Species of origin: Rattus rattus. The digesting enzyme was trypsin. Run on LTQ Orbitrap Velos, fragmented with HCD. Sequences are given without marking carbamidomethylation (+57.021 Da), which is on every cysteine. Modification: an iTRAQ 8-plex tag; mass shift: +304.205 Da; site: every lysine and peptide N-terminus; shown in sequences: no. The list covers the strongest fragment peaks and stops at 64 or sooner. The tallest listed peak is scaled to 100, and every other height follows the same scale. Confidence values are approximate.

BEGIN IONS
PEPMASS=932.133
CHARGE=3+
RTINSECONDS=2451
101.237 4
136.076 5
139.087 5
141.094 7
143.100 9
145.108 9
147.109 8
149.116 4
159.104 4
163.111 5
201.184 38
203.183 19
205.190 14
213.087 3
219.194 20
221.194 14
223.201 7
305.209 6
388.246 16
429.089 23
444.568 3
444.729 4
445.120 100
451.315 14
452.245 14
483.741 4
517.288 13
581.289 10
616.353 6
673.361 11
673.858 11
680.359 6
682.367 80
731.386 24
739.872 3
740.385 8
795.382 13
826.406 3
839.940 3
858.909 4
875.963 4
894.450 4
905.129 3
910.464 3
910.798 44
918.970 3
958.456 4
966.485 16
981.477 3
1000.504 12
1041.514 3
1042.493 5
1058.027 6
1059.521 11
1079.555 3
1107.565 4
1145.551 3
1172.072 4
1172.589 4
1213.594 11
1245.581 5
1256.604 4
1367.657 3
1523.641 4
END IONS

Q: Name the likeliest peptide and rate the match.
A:
#1 M(+15.99)EVDYSATVDQRLPECEK [99%]

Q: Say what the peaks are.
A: 682.367 (y8^2) | 910.798 (p-CH4SO^3) | 731.386 (b4-CH4SO) | 966.485 (y5) | 452.245 (b1) | 451.315 (y1) | 795.382 (b4) | 517.288 (b2-CH4SO) | 1000.504 (y14^2) | 673.858 (y8-NH3^2) | 673.361 (y8-H2O^2) | 581.289 (b2) | 740.385 (y3) | 616.353 (b3-CH4SO) | 1058.027 (y15^2) | 680.359 (b3) | 305.209 (intact tag) | 136.076 (imm Y) | 1107.565 (y16^2) | 958.456 (b5) | 1172.072 (y17^2) | 1172.589 (y17^2 isotope) | 894.450 (b5-CH4SO) | 483.741 (y5^2) | 1079.555 (y6) | 981.477 (b6-CH4SO) | 839.940 (y11^2) | 918.970 (y13^2) | 1367.657 (b10-CH4SO) | 910.464 (y13-NH3^2) | 739.872 (y9^2)

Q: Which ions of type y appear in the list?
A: y1, y3, y5, y6, y8, y9, y11, y13, y14, y15, y16 and y17.

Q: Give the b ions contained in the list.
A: b1, b2, b3, b4 and b5.

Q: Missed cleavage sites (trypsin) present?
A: The count is 1, after R12.